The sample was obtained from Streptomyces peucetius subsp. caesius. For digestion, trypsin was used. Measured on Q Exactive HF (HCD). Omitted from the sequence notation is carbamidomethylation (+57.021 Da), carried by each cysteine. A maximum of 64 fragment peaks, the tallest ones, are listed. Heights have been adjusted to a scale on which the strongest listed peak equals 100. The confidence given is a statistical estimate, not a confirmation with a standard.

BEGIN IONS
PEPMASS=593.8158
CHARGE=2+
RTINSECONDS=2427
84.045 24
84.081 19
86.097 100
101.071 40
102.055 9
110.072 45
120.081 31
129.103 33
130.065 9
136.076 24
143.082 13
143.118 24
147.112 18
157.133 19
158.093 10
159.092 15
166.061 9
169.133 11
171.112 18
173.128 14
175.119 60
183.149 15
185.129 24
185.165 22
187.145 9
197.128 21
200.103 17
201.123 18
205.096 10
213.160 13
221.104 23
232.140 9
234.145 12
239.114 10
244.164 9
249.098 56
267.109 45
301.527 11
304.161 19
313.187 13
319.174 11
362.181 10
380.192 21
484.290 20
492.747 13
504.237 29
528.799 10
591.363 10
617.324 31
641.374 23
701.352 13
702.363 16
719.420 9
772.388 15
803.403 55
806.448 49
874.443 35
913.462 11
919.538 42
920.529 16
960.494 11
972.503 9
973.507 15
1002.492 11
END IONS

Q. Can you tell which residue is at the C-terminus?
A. Arginine (R).

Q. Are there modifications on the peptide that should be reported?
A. No reportable modification.

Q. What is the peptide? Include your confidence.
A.
  LAQAWLAEER 0.99

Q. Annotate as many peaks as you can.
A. {"imm E-18": 84.045, "imm L/I": 86.097, "imm Q": 101.071, "imm E": 102.055, "a2": 157.133, "y1-17": 158.093, "imm W": 159.092, "y1": 175.119, "b2": 185.129, "y2": 304.161, "b3": 313.187, "y8-18^2": 492.747, "y4": 504.237, "y5": 617.324, "y6": 803.403, "y7": 874.443, "y8": 1002.492}

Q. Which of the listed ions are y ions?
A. y1, y2, y4, y5, y6, y7 and y8.

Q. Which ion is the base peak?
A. The peak at m/z 86.097 belongs to imm L/I, i.e. the immonium ion of leucine or isoleucine.

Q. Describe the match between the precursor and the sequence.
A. Referenced to the computed m/z of 593.8144, the error is +2.4 ppm.

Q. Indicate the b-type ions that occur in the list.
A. b2 and b3.